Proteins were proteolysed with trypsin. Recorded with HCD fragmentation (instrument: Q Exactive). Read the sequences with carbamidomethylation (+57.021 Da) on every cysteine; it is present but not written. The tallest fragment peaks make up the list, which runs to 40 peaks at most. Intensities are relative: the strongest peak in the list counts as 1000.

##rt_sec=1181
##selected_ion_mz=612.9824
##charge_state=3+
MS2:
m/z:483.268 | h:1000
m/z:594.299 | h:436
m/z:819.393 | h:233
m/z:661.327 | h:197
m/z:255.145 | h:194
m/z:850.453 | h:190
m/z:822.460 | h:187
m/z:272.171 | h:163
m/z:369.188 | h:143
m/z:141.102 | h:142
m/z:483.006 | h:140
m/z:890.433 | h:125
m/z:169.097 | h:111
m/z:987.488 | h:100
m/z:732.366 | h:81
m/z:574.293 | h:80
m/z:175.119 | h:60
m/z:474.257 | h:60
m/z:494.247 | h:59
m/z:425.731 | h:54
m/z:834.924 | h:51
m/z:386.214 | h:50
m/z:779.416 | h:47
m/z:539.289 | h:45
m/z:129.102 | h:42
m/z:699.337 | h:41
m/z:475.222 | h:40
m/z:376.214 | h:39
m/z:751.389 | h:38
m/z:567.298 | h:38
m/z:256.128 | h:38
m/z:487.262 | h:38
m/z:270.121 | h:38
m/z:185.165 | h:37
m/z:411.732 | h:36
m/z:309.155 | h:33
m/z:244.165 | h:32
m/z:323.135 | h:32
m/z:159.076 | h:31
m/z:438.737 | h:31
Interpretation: APQNRPSVPASASSTNPR
Conf.: very high
PTMs: none
Molecular formula: C75H125N27O27
Monoisotopic mass: 1835.9238 Da
Error: +0.8 ppm
Explained intensity: 54%
Bonds covered: 13 of 17
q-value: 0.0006
Assigned peaks: [(819.393, "y8"), (661.327, "y6"), (255.145, "y2-17"), (850.453, "b8"), (822.460, "a8"), (272.171, "y2"), (369.188, "y3-17"), (141.102, "a2"), (890.433, "y9"), (169.097, "b2"), (987.488, "y10"), (732.366, "y7"), (574.293, "y5"), (175.119, "y1"), (474.257, "b9^2"), (494.247, "y10^2"), (425.731, "b8^2"), (834.924, "y16^2"), (386.214, "y3"), (751.389, "b7"), (567.298, "b5"), (256.128, "int(PAS)"), (487.262, "y4"), (159.076, "int(AS)")]